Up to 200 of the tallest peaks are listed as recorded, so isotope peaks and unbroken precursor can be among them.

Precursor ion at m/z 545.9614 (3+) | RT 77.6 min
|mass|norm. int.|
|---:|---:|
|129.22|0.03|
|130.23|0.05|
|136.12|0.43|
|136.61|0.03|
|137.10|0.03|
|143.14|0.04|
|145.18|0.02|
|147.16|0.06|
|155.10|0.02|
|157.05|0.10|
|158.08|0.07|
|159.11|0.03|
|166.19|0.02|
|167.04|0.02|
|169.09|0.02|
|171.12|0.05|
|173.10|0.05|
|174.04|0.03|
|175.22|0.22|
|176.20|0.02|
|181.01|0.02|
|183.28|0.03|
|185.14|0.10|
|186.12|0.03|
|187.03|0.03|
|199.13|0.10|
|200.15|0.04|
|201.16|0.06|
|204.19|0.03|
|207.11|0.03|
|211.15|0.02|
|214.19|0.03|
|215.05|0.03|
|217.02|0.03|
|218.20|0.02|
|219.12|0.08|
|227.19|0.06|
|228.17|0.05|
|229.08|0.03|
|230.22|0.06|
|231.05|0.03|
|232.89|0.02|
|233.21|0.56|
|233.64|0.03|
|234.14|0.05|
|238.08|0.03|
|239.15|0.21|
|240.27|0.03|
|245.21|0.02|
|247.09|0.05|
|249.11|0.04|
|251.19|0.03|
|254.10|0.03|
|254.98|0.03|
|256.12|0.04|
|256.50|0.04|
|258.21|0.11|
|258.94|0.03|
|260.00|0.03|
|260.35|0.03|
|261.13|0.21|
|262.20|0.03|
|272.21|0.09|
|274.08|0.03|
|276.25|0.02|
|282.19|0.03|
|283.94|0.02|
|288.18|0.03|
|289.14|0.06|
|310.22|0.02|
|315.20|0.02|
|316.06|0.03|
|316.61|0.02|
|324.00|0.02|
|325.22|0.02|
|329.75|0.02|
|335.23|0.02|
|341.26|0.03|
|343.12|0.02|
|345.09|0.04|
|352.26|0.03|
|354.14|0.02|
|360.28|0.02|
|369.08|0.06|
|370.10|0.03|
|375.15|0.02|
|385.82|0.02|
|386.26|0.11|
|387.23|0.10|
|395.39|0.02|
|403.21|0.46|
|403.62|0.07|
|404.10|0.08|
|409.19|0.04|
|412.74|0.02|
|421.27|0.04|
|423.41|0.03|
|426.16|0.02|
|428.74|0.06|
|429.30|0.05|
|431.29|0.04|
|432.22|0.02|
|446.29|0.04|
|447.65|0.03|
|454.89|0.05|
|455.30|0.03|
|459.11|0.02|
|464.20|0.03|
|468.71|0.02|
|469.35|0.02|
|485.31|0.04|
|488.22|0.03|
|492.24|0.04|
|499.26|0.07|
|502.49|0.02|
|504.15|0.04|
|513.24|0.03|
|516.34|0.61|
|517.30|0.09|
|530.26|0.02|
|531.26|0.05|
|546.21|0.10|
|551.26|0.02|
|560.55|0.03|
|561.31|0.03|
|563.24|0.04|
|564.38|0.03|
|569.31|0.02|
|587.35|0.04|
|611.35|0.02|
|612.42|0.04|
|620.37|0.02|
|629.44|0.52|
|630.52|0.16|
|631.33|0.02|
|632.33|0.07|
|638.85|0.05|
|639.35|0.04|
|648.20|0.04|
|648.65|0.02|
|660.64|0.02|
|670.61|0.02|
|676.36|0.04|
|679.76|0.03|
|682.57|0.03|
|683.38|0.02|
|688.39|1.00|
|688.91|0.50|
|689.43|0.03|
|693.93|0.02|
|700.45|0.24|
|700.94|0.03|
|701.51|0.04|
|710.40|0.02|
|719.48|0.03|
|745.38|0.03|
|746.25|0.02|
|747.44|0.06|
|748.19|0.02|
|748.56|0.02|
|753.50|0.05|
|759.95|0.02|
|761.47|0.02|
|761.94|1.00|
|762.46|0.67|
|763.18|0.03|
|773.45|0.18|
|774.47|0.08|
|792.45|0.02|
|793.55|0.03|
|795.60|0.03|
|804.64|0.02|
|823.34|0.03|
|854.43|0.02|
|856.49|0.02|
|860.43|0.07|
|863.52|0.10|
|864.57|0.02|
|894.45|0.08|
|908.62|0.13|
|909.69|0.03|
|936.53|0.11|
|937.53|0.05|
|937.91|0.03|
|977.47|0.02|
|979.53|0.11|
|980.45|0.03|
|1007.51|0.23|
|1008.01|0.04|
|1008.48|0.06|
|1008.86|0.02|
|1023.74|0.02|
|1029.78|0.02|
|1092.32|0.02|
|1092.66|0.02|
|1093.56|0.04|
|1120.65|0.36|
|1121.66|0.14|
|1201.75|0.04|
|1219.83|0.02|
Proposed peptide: IFVRPC(+57.02)YALLNNR
Probability: 0.99
Could also be: none close
Formula: C74H118N22O18S
Theoretical neutral mass: 1634.8715 Da
Mass error: -5.6 ppm
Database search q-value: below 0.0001
Neutral mass: 1634.862 Da
Residues whose order the peaks leave open: R4-C6
Fragment annotation: y1 = 175.22, y3 = 403.21, y5 = 629.44, y6 = 700.45, y7 = 863.52, y11 2+ = 688.39, y12 2+ = 761.94, b2 = 261.13, b3 = 360.28, b6 = 773.45, b7 = 936.53, b8 = 1007.51, y2-NH3 = 272.21, y3-NH3 = 386.26, a2 = 233.21, y4 or b4 = 516.34, y9 or b9 = 1120.65, imm(Y) = 136.12, y5 iso1 = 630.52, b6 iso1 = 774.47, y7 iso1 = 864.57, b7 iso1 = 937.53

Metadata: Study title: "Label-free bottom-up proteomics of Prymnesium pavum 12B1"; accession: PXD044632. The sample was obtained from Prymnesium parvum. Sample details: strain: 12B1; material: lyophilized cell pellet; extract: tryptic peptides (urea/SDS lysate). Digestion was done with trypsin. Data were collected with HCD fragmentation on Orbitrap Fusion. Fragment masses are of low resolution, good to about 0.5 m/z.